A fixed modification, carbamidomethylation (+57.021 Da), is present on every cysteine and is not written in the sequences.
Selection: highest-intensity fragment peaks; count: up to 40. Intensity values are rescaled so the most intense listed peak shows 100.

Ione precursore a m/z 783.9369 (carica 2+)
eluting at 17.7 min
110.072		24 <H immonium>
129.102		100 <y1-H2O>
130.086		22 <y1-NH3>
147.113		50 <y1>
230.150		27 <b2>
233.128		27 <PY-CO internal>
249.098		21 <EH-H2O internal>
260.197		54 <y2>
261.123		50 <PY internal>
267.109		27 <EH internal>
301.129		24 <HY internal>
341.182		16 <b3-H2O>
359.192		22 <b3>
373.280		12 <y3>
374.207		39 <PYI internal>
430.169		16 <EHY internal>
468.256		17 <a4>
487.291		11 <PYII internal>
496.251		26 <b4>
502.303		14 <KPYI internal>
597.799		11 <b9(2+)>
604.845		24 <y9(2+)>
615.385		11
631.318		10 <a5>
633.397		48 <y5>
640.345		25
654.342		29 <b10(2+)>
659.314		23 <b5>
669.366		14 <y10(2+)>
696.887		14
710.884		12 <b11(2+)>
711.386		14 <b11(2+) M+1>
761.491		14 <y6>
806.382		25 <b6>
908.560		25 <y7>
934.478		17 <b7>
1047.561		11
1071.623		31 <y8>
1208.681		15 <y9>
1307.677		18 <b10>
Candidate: TKEHYFKPYIIK (very strong, 99%)
PTMs: none | Formula: C77H115N17O18 | Mass error: -0.9 ppm | Cleavages seen: 9 of 11 | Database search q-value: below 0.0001 | Organism: Aliivibrio salmonicida | Precursor neutral mass: 1565.859 Da

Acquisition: Sample organism: Aliivibrio salmonicida LFI1238. Recorded for this sample: strain: LFI1238; medium: minimal medium with 1% beta-chitin as sole carbon source; time: mid-exponential phase. The protease used was trypsin. Instrument = Q Exactive; fragmentation = HCD.